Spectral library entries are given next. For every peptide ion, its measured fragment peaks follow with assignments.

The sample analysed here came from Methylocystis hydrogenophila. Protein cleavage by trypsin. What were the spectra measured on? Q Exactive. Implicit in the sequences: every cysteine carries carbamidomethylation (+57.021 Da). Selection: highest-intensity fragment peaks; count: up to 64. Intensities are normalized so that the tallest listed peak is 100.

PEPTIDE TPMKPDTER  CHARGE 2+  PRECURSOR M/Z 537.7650
(84.045, 2) <imm E-H2O>
(84.081, 7) <imm K-NH3>
(104.053, 23) <imm M>
(110.071, 1)
(127.087, 1)
(129.102, 47)
(147.113, 1)
(153.102, 3)
(155.081, 6)
(171.113, 19) <a2>
(175.119, 15) <y1>
(181.097, 1) <b2-H2O>
(199.091, 1)
(199.108, 19) <b2>
(201.106, 8) <int(PM-CO)>
(215.122, 2)
(229.101, 8) <int(PM)>
(244.166, 3)
(260.143, 11) <int(MK)>
(268.111, 3)
(299.062, 5)
(300.062, 6)
(301.059, 1)
(309.147, 2) <y5 2+>
(312.137, 12) <b3-H2O>
(330.147, 6) <b3>
(357.195, 10) <int(PMK)>
(364.683, 1) <y6-NH3 2+>
(373.196, 14) <y6 2+>
(405.209, 18) <y3>
(416.039, 3)
(417.035, 1)
(438.716, 5) <y7 2+>
(458.244, 9) <b4>
(478.724, 2) <y8-NH3 2+>
(487.242, 41) <y8 2+>
(498.231, 1)
(515.754, 18)
(520.239, 4) <y4>
(528.761, 21) <precursor-H2O 2+>
(600.261, 3) <y5-NH3>
(617.289, 100) <y5>
(631.342, 3)
(670.323, 3) <b6>
(730.408, 1)
(745.384, 25) <y6>
(876.423, 21) <y7>
(973.466, 2)
Conf.: confident

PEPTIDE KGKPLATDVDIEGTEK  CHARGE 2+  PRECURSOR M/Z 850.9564
(129.102, 73) <y1-H2O>
(130.086, 7) <y1-NH3>
(147.113, 9) <y1>
(169.097, 3) <b2-NH3>
(175.118, 2)
(183.150, 8) <int(PL-CO)>
(186.124, 26) <b2>
(211.144, 3) <int(PL)>
(240.134, 2)
(258.144, 10) <y2-H2O>
(276.155, 9) <y2>
(282.181, 2) <int(PLA)>
(296.207, 3) <b3-H2O>
(297.193, 3) <b3-NH3>
(314.219, 81) <b3>
(377.202, 5) <y3>
(411.273, 3) <b4>
(416.212, 7) <y4-H2O>
(434.225, 29) <y4>
(498.254, 2) <int(PLATD)>
(513.284, 2) <b10 2+>
(524.355, 13) <b5>
(545.257, 2) <y5-H2O>
(563.267, 15) <y5>
(595.392, 14) <b6>
(634.350, 3) <b12 2+>
(662.855, 2) <b13 2+>
(676.352, 27) <y6>
(694.349, 19) <y13 2+>
(696.441, 3) <b7>
(704.879, 3)
(712.353, 5)
(713.370, 2)
(749.390, 6) <y14-H2O 2+>
(758.400, 20) <y14 2+>
(777.902, 11) <b15 2+>
(786.909, 13) <y15 2+>
(791.377, 9) <y7>
(811.468, 9) <b8>
(825.429, 3)
(828.942, 2)
(832.953, 3)
(833.447, 7)
(841.952, 41) <precursor-H2O 2+>
(843.441, 2)
(890.448, 14) <y8>
(910.542, 5) <b9>
(954.476, 3)
(1005.470, 11) <y9>
(1025.561, 21) <b10>
(1106.518, 22) <y10>
(1138.655, 9) <b11>
(1139.636, 6)
(1177.551, 23) <y11>
(1267.688, 17) <b12>
(1290.629, 10) <y12>
(1291.653, 3)
(1324.696, 2) <b13>
(1325.700, 3) <b13 iso1>
(1369.684, 6) <y13-H2O>
(1387.698, 100) <y13>
(1425.753, 11) <b14>
(1554.809, 8) <b15>
(1572.812, 6) <y15>
Conf.: confident

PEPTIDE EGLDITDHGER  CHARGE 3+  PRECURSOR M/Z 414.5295
(86.097, 100) <imm L/I>
(102.056, 8) <a1>
(110.072, 8) <imm H>
(113.072, 1)
(141.066, 4)
(143.118, 13) <int(GL-CO)>
(169.061, 13) <b2-H2O>
(171.077, 2)
(171.113, 3) <int(GL)>
(172.072, 2)
(175.119, 9) <y1>
(183.113, 4)
(187.072, 4) <b2>
(187.144, 3) <int(IT-CO)>
(189.087, 2) <int(TD-CO)>
(201.123, 50) <int(LD-CO)>
(215.140, 3) <int(IT)>
(217.083, 3) <int(TD)>
(229.118, 12) <int(LD)>
(244.166, 2)
(249.625, 32) <y4 2+>
(253.093, 1) <int(DH)>
(253.130, 2)
(254.150, 10)
(282.145, 10) <b3-H2O>
(286.138, 3) <int(GLD)>
(289.619, 3)
(298.133, 2) <y5-H2O 2+>
(307.138, 16) <y5 2+>
(312.156, 1) <int(DIT-H2O)>
(330.166, 2) <int(DIT)>
(331.136, 1)
(335.649, 3)
(339.651, 1)
(348.657, 12) <y6-H2O 2+>
(351.167, 7)
(354.142, 3) <int(TDH)>
(357.662, 61) <y6 2+>
(361.183, 22) <y3>
(362.654, 2)
(397.172, 10) <b4-H2O>
(405.198, 4) <y7-H2O 2+>
(419.195, 4)
(453.704, 2)
(454.202, 3)
(462.712, 15) <y8-H2O 2+>
(471.717, 43) <y8 2+>
(476.708, 4)
(498.242, 31) <y4>
(519.259, 2) <y9-H2O 2+>
(528.262, 3) <b5>
(556.773, 3) <y10 2+>
(613.269, 15) <y5>
(696.306, 3) <y6-H2O>
(714.316, 37) <y6>
(724.300, 2)
(827.401, 1) <y7>
(942.426, 4) <y8>
Conf.: confident

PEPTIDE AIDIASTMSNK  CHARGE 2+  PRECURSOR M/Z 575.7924
(84.045, 5)
(84.081, 10) <imm K-NH3>
(86.097, 69) <imm L/I>
(101.071, 3)
(102.056, 5)
(104.053, 4) <imm M>
(110.072, 8)
(120.081, 16)
(127.087, 4)
(129.102, 19) <y1-H2O>
(130.086, 4) <y1-NH3>
(133.061, 7)
(136.076, 7)
(143.118, 3)
(147.113, 12) <y1>
(157.134, 100) <a2>
(159.092, 4)
(169.134, 3)
(175.119, 6)
(185.129, 36) <b2>
(187.144, 5)
(193.098, 3)
(201.123, 20) <int(ID-CO)>
(209.105, 4)
(217.118, 3)
(226.118, 3)
(229.118, 13) <int(ID)>
(233.132, 5)
(244.129, 3) <y2-NH3>
(261.156, 9) <y2>
(272.171, 5)
(286.155, 5)
(287.158, 6)
(290.153, 3)
(300.155, 55) <b3>
(308.170, 6)
(315.203, 4)
(331.161, 3) <y3-NH3>
(343.173, 5)
(344.180, 11)
(348.188, 12) <y3>
(371.194, 6)
(385.245, 6) <a4>
(413.238, 4) <b4>
(415.253, 5)
(421.255, 4)
(470.226, 3)
(479.228, 7) <y4>
(541.296, 3)
(580.275, 7) <y5>
(591.318, 8)
(667.308, 23) <y6>
(683.349, 4)
(720.339, 3) <y7-H2O>
(738.345, 43) <y7>
(753.391, 3)
(792.405, 3)
(796.439, 3)
(851.430, 13) <y8>
(891.473, 3)
(935.461, 3)
(948.445, 3) <y9-H2O>
(949.435, 3) <y9-NH3>
(966.456, 46) <y9>
Conf.: confident

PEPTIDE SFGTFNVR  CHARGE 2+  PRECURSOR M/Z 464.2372
(70.066, 5)
(72.082, 10) <imm V>
(74.061, 2) <imm T>
(84.045, 2)
(84.081, 3)
(86.097, 15)
(87.056, 5) <imm N>
(101.071, 1)
(104.053, 2)
(110.072, 3)
(120.081, 24) <imm F>
(127.087, 1)
(129.102, 4)
(130.086, 2)
(131.081, 1) <int(GT-CO)>
(136.076, 3)
(144.081, 1)
(147.113, 4)
(155.081, 1)
(159.077, 2) <int(GT)>
(159.092, 4)
(162.091, 4)
(170.060, 4)
(173.128, 1)
(175.119, 7) <y1>
(177.102, 2) <int(FG-CO)>
(185.092, 1)
(186.124, 1)
(187.108, 1)
(201.123, 1)
(205.097, 2) <int(FG)>
(207.113, 100) <a2>
(213.087, 1)
(234.145, 2)
(235.107, 13) <b2>
(274.187, 1) <y2>
(288.135, 1)
(292.129, 2) <b3>
(333.212, 1)
(338.183, 3) <y6-H2O 2+>
(361.026, 3)
(371.203, 2) <y3-NH3>
(388.230, 4) <y3>
(411.718, 4) <y7-H2O 2+>
(425.714, 1)
(431.087, 2)
(535.300, 9) <y4>
(602.388, 2)
(611.308, 2)
(636.348, 7) <y5>
(637.342, 1)
(649.338, 1)
(675.358, 7) <y6-H2O>
(676.352, 3)
(693.368, 58) <y6>
(740.346, 1)
Conf.: confident